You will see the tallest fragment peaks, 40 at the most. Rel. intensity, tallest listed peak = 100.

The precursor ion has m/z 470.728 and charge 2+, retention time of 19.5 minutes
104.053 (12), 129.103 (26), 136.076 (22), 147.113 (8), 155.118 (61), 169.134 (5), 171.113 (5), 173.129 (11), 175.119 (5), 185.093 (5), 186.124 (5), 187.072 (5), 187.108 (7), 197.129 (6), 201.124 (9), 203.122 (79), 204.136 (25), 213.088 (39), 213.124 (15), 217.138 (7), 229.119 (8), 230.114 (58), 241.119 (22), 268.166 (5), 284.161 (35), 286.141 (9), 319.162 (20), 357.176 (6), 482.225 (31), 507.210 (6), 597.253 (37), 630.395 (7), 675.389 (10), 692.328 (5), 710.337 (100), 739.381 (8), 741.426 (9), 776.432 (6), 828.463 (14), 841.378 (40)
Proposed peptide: VMLDYDGK (confidence 0.99)
Modifications: none | Elemental formula: C41H65N9O14S | Calculated mass: 939.4372 Da | Share of listed intensity explained: 55% | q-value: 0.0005 | Measured neutral mass: 939.441 Da
Matched peaks:
104.053 12 Imm-M
129.103 26 y1-H2O
136.076 22 Imm-Y
147.113 8 y1
155.118 61 ?
169.134 5 ?
171.113 5 ?
173.129 11 ?
175.119 5 ?
185.093 5 ?
186.124 5 y2-H2O
187.072 5 ?
187.108 7 y2-NH3
197.129 6 ?
201.124 9 internal LD-CO
203.122 79 a2
204.136 25 y2
213.088 39 ?
213.124 15 ?
217.138 7 ?
229.119 8 internal LD
230.114 58 ?
241.119 22 ?
268.166 5 ?
284.161 35 ?
286.141 9 ?
319.162 20 y3
357.176 6 ?
482.225 31 y4
507.210 6 internal LDYD
597.253 37 y5
630.395 7 ?
675.389 10 ?
692.328 5 y6-H2O
710.337 100 y6
739.381 8 ?
741.426 9 ?
776.432 6 ?
828.463 14 ?
841.378 40 y7

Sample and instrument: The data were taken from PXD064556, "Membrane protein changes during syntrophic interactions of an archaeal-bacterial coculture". The study covers Nitratidesulfovibrio vulgaris str. Hildenborough and Methanococcus maripaludis S2. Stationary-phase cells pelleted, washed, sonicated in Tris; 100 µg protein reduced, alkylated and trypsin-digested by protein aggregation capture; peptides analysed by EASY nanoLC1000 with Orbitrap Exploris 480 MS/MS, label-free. The sample: treatment: monoculture; material: whole cells; medium: CCMA medium, anaerobic, 37 °C; time: stationary phase. Protease: trypsin. Fragmentation by HCD; spectra measured on Orbitrap Exploris 480.